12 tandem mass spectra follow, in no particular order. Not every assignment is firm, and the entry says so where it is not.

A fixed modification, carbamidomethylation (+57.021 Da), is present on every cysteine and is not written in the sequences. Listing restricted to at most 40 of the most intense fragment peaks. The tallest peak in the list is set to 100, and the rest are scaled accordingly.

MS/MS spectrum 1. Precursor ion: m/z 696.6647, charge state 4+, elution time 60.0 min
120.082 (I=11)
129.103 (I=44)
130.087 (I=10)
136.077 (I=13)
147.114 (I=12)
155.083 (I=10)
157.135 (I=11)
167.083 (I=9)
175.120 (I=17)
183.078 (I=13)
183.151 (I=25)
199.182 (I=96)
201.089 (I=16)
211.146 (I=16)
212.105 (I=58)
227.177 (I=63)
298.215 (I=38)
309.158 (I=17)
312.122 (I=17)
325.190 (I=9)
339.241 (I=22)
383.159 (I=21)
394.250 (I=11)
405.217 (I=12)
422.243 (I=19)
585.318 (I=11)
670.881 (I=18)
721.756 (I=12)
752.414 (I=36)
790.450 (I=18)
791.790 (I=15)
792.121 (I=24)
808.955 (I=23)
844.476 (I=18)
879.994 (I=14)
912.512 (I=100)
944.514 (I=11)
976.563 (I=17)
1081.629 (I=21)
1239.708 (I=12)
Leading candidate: ILALPNPIKPFPSRPPVLTQEQSIK
Estimated confidence: strong, 90%
Runners-up: none
Precursor error: +6.7 ppm
Share of listed intensity explained: 70%
Observed mass: 2782.630 Da
Residues the ladder does not order: P5-N6, P7-I8, P10-F11, P12-R14, P15-I24
Ion assignments: 147.11 y1; 1239.71 y11; 790.45 y14++; 912.51 y16++; 976.56 y17++; 1081.63 y19++; 791.79 y21+++; 227.18 b2; 298.22 b3; 129.10 y1-H2O; 130.09 y1-NH3; 199.18 a2; 183.15 internal LP-CO; 211.15 internal LP; 212.11 internal PN; 309.16 internal PNP; 325.19 internal LPN; 339.24 internal PIK; 422.24 internal LPNP; 585.32 internal PFPSR; 120.08 F immonium; 792.12 y21+++ isotope

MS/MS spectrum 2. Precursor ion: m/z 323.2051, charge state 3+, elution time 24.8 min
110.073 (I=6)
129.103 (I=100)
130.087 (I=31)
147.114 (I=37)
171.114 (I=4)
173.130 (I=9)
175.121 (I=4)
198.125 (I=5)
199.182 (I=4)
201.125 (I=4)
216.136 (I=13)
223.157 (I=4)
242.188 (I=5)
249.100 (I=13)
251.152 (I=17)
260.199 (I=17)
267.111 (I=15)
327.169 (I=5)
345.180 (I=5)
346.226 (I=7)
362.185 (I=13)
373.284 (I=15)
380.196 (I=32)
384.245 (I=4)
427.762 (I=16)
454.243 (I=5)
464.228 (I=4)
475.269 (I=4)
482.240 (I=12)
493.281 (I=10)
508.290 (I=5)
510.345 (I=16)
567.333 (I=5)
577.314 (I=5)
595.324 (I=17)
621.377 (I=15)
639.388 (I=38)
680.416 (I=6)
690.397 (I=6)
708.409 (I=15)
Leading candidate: LSKEHLLK
Estimated confidence: very strong, 99%
Runners-up: none
Precursor error: +7.5 ppm
Share of listed intensity explained: 94%
Observed mass: 966.593 Da
Residues the ladder does not order: none
Ion assignments: 147.11 y1; 260.20 y2; 373.28 y3; 510.35 y4; 639.39 y5; 384.25 y6++; 427.76 y7++; 201.13 b2; 595.32 b5; 708.41 b6; 129.10 y1-H2O; 130.09 y1-NH3; 242.19 y2-H2O; 621.38 y5-H2O; 577.31 b5-H2O; 690.40 b6-H2O; 173.13 a2; 567.33 a5; 680.42 a6; 198.13 internal SK-H2O; 216.14 internal SK; 223.16 internal HL-CO; 249.10 internal EH-H2O; 251.15 internal HL; 267.11 internal EH; 327.17 internal SKE-H2O; 345.18 internal SKE; 362.19 internal EHL-H2O; 380.20 internal EHL; 482.24 internal SKEH; 493.28 internal EHLL; 508.29 internal KEHL; 110.07 H immonium

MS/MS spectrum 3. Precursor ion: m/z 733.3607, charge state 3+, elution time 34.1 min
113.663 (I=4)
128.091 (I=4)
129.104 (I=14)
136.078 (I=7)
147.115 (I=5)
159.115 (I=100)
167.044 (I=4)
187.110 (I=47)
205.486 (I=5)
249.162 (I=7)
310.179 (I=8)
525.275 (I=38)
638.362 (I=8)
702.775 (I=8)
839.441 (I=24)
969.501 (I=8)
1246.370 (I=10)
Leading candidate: SVVSLKN(deam)EEENENSISQYK
Estimated confidence: weak, 55%
Runners-up: SVVSLKNEEEN(deam)ENSISQYK [very weak, 30%]
Observed mass: 2197.060 Da
Ion assignments for the first candidate: 147.12 y1; 310.18 y2; 525.28 y4; 638.36 y5; 839.44 y7; 187.11 b2; 129.10 y1-H2O; 969.50 b9-H2O; 159.12 a2; 136.08 Y immonium

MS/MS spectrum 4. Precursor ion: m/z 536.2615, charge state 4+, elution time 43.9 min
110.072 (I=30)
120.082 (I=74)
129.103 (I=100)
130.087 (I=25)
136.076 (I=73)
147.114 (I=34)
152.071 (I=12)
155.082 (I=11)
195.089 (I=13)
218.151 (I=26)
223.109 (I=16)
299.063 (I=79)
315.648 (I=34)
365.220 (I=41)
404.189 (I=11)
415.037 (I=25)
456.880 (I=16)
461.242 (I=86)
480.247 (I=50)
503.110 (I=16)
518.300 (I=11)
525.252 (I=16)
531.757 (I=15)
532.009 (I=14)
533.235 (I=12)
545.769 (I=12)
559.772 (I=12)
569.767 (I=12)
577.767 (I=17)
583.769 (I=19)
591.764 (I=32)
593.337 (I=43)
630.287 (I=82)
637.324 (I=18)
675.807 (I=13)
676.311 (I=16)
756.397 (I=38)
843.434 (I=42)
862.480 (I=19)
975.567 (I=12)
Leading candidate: EM(ox)KPGFYHGHVSYLDFAK
Estimated confidence: strong, 90%
Runners-up: none
Precursor error: +6.0 ppm
Share of listed intensity explained: 55%
Observed mass: 2141.017 Da
Residues the ladder does not order: E1-Y7, H8-V11
Ion assignments: 147.11 y1; 218.15 y2; 365.22 y3; 480.25 y4; 593.34 y5; 756.40 y6; 843.43 y7; 637.32 y11++; 129.10 y1-H2O; 130.09 y1-NH3; 591.76 b10-H2O++; 531.76 p-H2O++++; 532.01 p-NH3++++; 155.08 internal PG; 195.09 internal HG; 110.07 H immonium; 120.08 F immonium; 136.08 Y immonium

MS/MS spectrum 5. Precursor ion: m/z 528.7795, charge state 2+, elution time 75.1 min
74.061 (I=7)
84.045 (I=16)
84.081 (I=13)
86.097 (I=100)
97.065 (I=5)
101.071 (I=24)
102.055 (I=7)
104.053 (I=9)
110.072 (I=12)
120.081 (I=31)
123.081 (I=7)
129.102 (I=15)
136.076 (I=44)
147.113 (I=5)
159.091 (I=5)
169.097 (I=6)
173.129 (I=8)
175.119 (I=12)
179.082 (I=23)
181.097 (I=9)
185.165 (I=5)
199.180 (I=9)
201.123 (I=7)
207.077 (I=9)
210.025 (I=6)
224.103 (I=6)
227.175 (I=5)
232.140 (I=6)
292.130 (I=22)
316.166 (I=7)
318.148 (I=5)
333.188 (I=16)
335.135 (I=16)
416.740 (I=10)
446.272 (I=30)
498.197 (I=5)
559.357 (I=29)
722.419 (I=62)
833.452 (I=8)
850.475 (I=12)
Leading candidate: (carb)-YQYLLTGR
Estimated confidence: very strong, 99%
Runners-up: none
Precursor error: +4.2 ppm
Share of listed intensity explained: 74%
Observed mass: 1055.544 Da
Residues the ladder does not order: none
Ion assignments: 175.12 y1; 232.14 y2; 333.19 y3; 446.27 y4; 559.36 y5; 722.42 y6; 850.48 y7; 207.08 b1; 335.14 b2; 498.20 b3; 833.45 y7-NH3; 416.74 y7-H2O++; 179.08 a1; 199.18 internal LL-CO; 227.18 internal LL; 292.13 internal QY; 74.06 T immonium; 84.05 Q-NH3 immonium; 86.10 L/I immonium; 101.07 Q immonium; 136.08 Y immonium

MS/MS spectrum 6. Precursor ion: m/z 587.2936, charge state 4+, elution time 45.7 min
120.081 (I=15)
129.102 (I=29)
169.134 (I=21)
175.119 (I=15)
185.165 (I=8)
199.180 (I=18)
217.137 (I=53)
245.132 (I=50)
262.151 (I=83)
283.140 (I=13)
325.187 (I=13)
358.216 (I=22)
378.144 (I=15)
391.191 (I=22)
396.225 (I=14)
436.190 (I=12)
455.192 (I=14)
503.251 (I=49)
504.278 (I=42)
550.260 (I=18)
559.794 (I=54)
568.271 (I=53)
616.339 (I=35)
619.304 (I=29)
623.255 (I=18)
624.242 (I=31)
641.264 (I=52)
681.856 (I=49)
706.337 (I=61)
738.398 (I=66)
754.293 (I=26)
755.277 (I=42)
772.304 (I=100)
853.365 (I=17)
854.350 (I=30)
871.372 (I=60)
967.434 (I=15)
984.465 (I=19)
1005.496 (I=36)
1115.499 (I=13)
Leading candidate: QHSSSNMVIMLIGNKSDLESR
Estimated confidence: very strong, 99%
Runners-up: none
Precursor error: -0.6 ppm
Share of listed intensity explained: 84%
Observed mass: 2345.145 Da
Residues the ladder does not order: Q1-N6, G13-K15
Ion assignments: 175.12 y1; 262.15 y2; 391.19 y3; 504.28 y4; 619.30 y5; 706.34 y6; 1005.50 y9; 503.25 y9++; 559.79 y10++; 616.34 y11++; 681.86 y12++; 738.40 y13++; 641.26 b6; 772.30 b7; 871.37 b8; 436.19 b8++; 984.47 b9; 1115.50 b10; 623.26 b6-H2O; 624.24 b6-NH3; 754.29 b7-H2O; 755.28 b7-NH3; 378.14 b7-NH3++; 853.37 b8-H2O; 854.35 b8-NH3; 967.43 b9-NH3; 217.14 internal IM-CO; 245.13 internal IM; 358.22 internal IML

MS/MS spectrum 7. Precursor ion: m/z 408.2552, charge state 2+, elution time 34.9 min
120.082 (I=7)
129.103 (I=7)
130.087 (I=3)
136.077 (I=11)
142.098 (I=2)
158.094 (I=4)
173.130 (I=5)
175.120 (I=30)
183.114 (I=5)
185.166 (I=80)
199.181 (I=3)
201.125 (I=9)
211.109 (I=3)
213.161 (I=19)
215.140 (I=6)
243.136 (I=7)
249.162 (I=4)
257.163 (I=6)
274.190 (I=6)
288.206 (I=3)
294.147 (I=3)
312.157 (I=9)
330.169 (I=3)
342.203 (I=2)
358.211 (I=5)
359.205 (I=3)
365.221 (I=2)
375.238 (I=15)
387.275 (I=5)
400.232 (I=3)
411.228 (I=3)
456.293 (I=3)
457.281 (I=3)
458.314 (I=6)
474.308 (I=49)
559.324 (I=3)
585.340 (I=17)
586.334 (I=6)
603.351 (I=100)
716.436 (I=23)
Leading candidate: VLEVTVR
Estimated confidence: very strong, 99%
Runners-up: none
Precursor error: +5.6 ppm
Share of listed intensity explained: 84%
Observed mass: 814.496 Da
Residues the ladder does not order: none
Ion assignments: 175.12 y1; 274.19 y2; 375.24 y3; 474.31 y4; 603.35 y5; 716.44 y6; 213.16 b2; 342.20 b3; 158.09 y1-NH3; 257.16 y2-NH3; 358.21 y3-NH3; 456.29 y4-H2O; 457.28 y4-NH3; 585.34 y5-H2O; 185.17 a2; 173.13 internal VT-CO; 183.11 internal VT-H2O; 201.13 internal VT; 215.14 internal LE-CO; 243.14 internal LE; 312.16 internal EVT-H2O; 330.17 internal EVT

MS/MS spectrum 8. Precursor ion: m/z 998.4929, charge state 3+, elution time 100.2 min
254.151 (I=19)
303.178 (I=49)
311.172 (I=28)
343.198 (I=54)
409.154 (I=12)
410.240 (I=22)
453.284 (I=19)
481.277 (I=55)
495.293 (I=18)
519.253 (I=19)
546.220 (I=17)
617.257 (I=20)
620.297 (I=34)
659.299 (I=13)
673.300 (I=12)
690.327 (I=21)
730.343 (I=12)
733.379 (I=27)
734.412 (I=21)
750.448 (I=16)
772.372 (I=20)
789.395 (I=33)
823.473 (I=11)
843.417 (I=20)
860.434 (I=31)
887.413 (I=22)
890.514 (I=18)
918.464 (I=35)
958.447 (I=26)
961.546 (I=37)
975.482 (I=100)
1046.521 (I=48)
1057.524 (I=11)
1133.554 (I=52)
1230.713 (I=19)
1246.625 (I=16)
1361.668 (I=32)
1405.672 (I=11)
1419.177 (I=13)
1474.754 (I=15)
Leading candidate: YMNPAIVAPDAFDIIDLSAGGQLTTDQR via the M+1 peak
Estimated confidence: strong, 90%
Runners-up: none
Share of listed intensity explained: 65%
Observed mass: 2992.457 Da (M+1 peak)
Residues the ladder does not order: Y1-N3, P4-I6, P9-I14, G21-Q22, T25-D26, Q27-R28
Ion assignments: 303.18 y2; 519.25 y4; 620.30 y5; 733.38 y6; 918.46 y8; 975.48 y9; 1046.52 y10; 1133.55 y11; 1246.63 y12; 1361.67 y13; 1474.75 y14; 409.15 b3; 690.33 b6; 789.40 b7; 860.43 b8; 958.45 y9-NH3; 673.30 b6-NH3; 772.37 b7-NH3; 843.42 b8-NH3; 343.20 internal QLT; 546.22 internal PDAFD; 659.30 internal PDAFDI

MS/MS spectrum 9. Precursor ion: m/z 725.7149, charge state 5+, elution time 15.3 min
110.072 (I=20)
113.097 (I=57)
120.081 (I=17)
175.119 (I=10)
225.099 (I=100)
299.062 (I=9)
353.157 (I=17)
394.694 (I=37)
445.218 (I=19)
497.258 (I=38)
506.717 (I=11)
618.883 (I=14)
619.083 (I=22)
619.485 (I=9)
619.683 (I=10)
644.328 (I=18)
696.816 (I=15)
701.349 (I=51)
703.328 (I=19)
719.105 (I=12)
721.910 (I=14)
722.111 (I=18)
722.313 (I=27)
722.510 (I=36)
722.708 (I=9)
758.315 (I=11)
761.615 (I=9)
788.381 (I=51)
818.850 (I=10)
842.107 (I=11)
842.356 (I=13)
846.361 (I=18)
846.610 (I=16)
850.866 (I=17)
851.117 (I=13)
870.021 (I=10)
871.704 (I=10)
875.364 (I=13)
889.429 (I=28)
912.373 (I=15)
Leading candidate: SHQSSYGQHGSGSSQSSGYGQHGSSSGQTSGFGQHR via the M+1 peak
Estimated confidence: strong, 85%
Runners-up: none
Share of listed intensity explained: 67%
Observed mass: 3623.538 Da (M+1 peak)
Residues the ladder does not order: S1-H2, S4-Q8, G10-Q15, S16-H22, G23-Q28, G33-H35
Ion assignments: 175.12 y1; 497.26 y4; 644.33 y5; 701.35 y6; 788.38 y7; 394.69 y7++; 889.43 y8; 445.22 y8++; 696.82 y14++; 225.10 b2; 353.16 b3; 875.36 b8; 506.72 b9++; 758.32 b15++; 912.37 b28+++; 721.91 p-H2O^5; 722.11 p-NH3^5; 110.07 H immonium; 120.08 F immonium; 722.31 p-NH3^5 isotope; 722.51 p-NH3^5 2nd isotope; 722.71 p-NH3^5 3rd isotope

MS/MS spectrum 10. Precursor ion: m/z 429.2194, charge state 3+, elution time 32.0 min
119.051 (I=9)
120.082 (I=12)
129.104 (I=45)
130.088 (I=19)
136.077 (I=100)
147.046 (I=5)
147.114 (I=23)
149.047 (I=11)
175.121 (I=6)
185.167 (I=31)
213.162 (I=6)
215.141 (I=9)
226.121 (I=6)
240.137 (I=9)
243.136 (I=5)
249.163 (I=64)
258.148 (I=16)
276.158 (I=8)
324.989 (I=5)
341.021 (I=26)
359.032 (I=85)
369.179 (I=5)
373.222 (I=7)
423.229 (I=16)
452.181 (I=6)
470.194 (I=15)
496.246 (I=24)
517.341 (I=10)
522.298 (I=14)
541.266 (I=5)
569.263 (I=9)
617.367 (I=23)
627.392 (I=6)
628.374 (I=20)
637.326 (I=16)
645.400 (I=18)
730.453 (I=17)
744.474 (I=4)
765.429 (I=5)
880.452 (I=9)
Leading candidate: YIEDKDVFQ(deam)K
Estimated confidence: very strong, 99%
Runners-up: none
Precursor error: +9.8 ppm
Share of listed intensity explained: 53%
Observed mass: 1284.636 Da
Residues the ladder does not order: Y1-E3
Ion assignments: 147.11 y1; 276.16 y2; 423.23 y3; 522.30 y4; 637.33 y5; 765.43 y6; 880.45 y7; 129.10 y1-H2O; 130.09 y1-NH3; 258.15 y2-H2O; 496.25 y8-H2O++; 249.16 a2; 215.14 internal IE-CO; 243.14 internal IE; 120.08 F immonium; 136.08 Y immonium

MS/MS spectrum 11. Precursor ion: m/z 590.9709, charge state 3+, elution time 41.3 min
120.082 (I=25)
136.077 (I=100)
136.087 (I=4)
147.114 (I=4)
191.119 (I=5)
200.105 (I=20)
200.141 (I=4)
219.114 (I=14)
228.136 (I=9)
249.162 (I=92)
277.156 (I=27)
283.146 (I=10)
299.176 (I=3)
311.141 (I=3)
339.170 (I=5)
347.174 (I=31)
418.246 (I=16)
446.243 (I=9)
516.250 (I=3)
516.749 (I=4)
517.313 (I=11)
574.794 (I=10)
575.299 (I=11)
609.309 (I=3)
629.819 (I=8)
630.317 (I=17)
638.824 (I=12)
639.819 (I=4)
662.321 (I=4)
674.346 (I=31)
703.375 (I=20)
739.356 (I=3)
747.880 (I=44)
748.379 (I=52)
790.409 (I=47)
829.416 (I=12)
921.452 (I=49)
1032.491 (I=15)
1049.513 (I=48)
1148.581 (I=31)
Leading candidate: LYFAQVQMSGEVRDK
Estimated confidence: very strong, 99%
Runners-up: none
Precursor error: +7.8 ppm
Share of listed intensity explained: 97%
Observed mass: 1769.891 Da
Residues the ladder does not order: G10-E11, R13-D14
Ion assignments: 147.11 y1; 418.25 y3; 517.31 y4; 703.38 y6; 790.41 y7; 921.45 y8; 1049.51 y9; 1148.58 y10; 574.79 y10++; 638.82 y11++; 674.35 y12++; 747.88 y13++; 829.42 y14++; 277.16 b2; 1032.49 y9-NH3; 516.25 y9-H2O++; 516.75 y9-NH3++; 629.82 y11-H2O++; 630.32 y11-NH3++; 249.16 a2; 191.12 internal FA-CO; 200.11 internal AQ; 200.14 internal QV-CO; 219.11 internal FA; 228.14 internal QV; 283.15 internal YF-CO; 299.18 internal AQV; 311.14 internal YF; 347.17 internal FAQ; 446.24 internal FAQV; 120.08 F immonium; 136.08 Y immonium; 575.30 y10++ isotope; 748.38 y13++ isotope

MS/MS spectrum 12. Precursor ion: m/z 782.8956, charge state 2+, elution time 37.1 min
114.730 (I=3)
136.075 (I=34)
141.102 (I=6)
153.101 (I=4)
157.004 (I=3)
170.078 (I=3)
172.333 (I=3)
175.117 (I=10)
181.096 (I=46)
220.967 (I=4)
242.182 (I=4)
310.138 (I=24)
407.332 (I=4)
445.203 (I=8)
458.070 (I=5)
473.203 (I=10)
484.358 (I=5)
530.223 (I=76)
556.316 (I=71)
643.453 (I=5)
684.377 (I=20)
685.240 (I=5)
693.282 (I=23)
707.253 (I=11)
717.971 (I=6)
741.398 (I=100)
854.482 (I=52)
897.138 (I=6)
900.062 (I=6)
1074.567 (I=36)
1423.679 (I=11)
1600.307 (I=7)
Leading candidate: (ac)-VGEYGYLGQPNAVR
Estimated confidence: strong, 90%
Runners-up: none
Precursor error: +5.4 ppm
Share of listed intensity explained: 84%
Observed mass: 1563.777 Da
Residues the ladder does not order: G2-Y4, G5-Y6, P10-V13
Ion assignments: 175.12 y1; 556.32 y5; 684.38 y6; 741.40 y7; 854.48 y8; 1074.57 y10; 1423.68 y13; 181.10 b2-H2O; 310.14 b3-H2O; 473.20 b4-H2O; 530.22 b5-H2O; 693.28 b6-H2O; 136.08 Y immonium

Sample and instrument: In terms of species, the sample is from Homo sapiens. The proteins underwent trypsin digestion. The fragmentation method was HCD.